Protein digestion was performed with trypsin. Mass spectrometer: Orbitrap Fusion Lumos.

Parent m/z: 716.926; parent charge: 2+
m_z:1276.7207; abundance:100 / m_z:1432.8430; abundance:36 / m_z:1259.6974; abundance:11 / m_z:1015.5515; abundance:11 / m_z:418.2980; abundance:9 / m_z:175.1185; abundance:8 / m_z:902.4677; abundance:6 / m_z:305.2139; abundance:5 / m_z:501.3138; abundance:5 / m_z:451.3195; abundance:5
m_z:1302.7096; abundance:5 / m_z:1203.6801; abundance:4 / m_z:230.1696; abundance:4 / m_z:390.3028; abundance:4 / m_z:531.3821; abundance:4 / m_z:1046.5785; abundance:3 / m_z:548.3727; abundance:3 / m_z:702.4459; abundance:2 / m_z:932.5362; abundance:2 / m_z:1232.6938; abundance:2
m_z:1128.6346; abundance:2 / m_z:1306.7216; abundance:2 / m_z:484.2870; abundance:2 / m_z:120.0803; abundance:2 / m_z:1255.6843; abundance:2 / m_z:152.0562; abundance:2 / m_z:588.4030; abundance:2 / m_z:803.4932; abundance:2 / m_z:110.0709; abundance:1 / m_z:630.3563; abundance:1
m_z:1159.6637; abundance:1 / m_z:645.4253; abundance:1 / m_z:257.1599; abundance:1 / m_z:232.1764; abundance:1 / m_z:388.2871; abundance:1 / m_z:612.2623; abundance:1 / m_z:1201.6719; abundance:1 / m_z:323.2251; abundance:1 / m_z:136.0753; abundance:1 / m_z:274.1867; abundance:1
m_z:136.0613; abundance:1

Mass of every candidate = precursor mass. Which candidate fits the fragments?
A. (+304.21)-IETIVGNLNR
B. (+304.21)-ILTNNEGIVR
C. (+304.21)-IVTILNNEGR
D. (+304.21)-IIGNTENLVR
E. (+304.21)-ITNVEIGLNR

Select D ((+304.21)-IIGNTENLVR). Per candidate, the matched b and y ions number 3 for A, 8 for B, 3 for C, 14 for D and 3 for E.

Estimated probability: 99%
Labelled peaks: 175.12 y1, 257.16 y2-NH3, 274.19 y2, 305.21 cleaved tag, 390.30 a1, 418.30 b1, 484.29 y4-NH3, 501.31 y4, 531.38 b2, 588.40 b3, 630.36 y5, 702.45 b4, 803.49 b5, 902.47 y8, 932.54 b6, 1015.55 y9, 1046.58 b7, 1159.66 b8, 1432.84 p